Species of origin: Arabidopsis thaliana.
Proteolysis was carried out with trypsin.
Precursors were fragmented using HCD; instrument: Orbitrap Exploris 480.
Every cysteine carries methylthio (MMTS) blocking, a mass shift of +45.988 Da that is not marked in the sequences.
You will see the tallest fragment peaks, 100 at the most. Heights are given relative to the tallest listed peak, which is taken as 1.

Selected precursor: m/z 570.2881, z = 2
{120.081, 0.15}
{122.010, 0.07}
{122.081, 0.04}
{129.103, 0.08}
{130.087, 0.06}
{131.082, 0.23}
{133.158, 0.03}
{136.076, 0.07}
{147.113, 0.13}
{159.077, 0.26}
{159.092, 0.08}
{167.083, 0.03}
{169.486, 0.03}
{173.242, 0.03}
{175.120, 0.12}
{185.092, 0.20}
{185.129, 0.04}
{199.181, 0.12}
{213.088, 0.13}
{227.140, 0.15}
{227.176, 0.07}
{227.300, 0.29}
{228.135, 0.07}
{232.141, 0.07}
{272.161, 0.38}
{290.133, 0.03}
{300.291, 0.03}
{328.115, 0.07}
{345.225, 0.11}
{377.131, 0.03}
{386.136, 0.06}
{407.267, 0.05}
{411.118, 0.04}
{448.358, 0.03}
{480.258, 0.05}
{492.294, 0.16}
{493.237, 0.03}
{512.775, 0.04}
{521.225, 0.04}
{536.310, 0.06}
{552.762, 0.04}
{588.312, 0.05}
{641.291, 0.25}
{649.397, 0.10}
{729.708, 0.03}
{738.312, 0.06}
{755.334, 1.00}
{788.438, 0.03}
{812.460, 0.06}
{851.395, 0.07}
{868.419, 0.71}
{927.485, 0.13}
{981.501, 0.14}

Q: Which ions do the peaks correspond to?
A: {"y(1)": 175.120, "y(2)": 232.141, "y(3)": 345.225, "y(4)": 492.294, "y(5)": 641.291, "y(6)": 755.334, "y(7)": 868.419, "y(8)": 981.501, "b(2)": 159.077, "b(3)": 272.161, "y(6)-17": 738.312, "y(7)-17": 851.395, "a(2)": 131.082, "internal AL": 185.129, "internal LL-28": 199.181, "internal LL": 227.176, "internal LN": 228.135, "internal LNC": 377.131, "internal NCF": 411.118, "imm. F": 120.081}

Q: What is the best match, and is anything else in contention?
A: SALLNCFLGR
Est. probability: 0.99
Runners-up: nothing close

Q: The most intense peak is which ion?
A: Identity of m/z 755.334: y(6) - the last 6 residues (NCFLGR), charge 1+.

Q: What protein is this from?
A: Mitochondrial Rho GTPase 1 (MIRO1, Q8RXF8), residues 443 to 452 (other genes whose proteins hold it: 2).

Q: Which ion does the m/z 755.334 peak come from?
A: The peak at m/z 755.334 is y(6): the last 6 residues (NCFLGR), charge 1+.

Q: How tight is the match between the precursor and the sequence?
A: Taking 570.2886 as the calculated m/z, the error equals -0.9 ppm.